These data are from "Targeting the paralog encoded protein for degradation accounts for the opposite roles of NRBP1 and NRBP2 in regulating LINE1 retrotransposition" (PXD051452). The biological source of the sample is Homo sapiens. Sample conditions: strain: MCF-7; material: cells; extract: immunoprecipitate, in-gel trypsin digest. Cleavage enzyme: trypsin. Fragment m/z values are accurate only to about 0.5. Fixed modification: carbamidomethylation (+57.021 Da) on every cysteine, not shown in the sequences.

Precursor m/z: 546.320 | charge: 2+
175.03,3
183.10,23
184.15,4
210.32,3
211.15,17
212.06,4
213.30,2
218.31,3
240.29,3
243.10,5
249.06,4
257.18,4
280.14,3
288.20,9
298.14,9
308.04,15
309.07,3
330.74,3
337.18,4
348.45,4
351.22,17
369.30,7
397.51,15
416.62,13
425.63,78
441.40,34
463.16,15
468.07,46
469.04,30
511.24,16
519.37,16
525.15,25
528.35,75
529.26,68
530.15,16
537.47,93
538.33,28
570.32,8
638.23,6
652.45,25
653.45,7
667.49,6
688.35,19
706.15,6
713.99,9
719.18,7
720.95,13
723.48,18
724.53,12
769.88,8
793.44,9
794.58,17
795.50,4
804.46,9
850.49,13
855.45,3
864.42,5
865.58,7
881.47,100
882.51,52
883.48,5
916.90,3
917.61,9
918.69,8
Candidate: [+26.0157]-AISAANLHLR (tentative)
Measured neutral mass: 1090.625 Da
Peak labels:
881.47  y(8)
537.47  precursor-18(2+)
425.63  y(3)
882.51  y(8) M+1
441.40  y(8)(2+)
652.45  y(5)
183.10  a(2)
723.48  y(6)
794.58  y(7)
351.22  b(4)-18
211.15  b(2)
288.20  y(2)
804.46  b(8)
298.14  b(3)
917.61  b(9)
653.45  y(5) M+1
369.30  b(4)
667.49  b(7)
864.42  y(8)-17
795.50  y(7) M+1
280.14  b(3)-18
175.03  y(1)